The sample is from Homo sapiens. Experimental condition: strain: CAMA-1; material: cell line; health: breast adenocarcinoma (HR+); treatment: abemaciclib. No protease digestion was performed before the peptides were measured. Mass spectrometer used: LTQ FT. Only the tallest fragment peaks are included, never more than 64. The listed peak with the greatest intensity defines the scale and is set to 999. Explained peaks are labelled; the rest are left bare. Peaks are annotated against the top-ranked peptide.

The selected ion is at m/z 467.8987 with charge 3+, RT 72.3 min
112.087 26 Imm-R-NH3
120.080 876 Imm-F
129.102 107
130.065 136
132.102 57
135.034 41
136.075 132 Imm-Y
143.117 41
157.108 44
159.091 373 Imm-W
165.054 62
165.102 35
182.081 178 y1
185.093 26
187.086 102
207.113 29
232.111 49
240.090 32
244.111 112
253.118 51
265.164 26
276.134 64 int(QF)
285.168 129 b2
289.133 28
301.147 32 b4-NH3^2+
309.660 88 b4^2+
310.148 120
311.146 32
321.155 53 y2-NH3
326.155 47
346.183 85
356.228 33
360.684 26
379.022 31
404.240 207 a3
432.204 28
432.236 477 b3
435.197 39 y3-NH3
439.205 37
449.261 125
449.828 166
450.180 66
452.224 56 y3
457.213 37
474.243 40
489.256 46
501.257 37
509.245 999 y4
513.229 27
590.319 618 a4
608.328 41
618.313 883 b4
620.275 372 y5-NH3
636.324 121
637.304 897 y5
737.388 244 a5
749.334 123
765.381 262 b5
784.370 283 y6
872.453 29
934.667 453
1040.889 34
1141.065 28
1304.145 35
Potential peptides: {"RQFWFQGNRY": "99%"}
Modifications: none | Elemental formula: C66H88N20O15 | Calculated monoisotopic mass: 1400.6738 Da | Mass error: +0.3 ppm | Matched intensity: 72% | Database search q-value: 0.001 | Protein match: Alpha-ketoglutarate-dependent dioxygenase FTO (FTO, Q9C0B1) | Location: 380-389